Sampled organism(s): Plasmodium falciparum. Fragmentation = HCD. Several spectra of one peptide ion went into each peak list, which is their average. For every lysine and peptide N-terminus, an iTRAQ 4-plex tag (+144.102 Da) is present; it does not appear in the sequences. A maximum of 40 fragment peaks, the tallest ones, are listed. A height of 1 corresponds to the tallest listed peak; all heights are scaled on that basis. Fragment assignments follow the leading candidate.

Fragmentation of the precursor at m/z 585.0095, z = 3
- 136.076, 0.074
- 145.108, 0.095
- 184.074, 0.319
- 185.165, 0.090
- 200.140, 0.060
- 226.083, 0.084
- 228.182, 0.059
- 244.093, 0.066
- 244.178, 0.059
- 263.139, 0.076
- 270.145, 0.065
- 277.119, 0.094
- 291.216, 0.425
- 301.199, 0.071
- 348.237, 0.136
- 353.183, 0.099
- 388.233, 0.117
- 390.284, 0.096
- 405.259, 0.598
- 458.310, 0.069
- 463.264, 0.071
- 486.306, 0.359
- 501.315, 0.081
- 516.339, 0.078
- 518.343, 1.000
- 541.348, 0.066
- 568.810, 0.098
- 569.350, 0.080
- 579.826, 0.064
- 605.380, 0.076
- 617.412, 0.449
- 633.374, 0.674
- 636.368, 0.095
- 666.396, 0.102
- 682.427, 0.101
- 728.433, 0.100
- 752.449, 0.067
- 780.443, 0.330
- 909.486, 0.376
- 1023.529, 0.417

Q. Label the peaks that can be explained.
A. {"y3": 518.343, "b4": 633.374, "y2": 405.259, "y4": 617.412, "y1": 291.216, "b7": 1023.529, "b6": 909.486, "b3": 486.306, "b5": 780.443, "y2-17": 388.233, "cleaved tag": 145.108, "EF internal": 277.119, "EN-18 internal": 226.083, "y3-17": 501.315, "a4": 605.380, "a3": 458.310, "a5": 752.449, "EN internal": 244.093, "b1": 244.178}

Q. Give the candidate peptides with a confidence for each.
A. VLEFFENLVLNK - 0.99

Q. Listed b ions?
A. b1, b3, b4, b5, b6 and b7.

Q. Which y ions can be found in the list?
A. y1, y2, y3 and y4.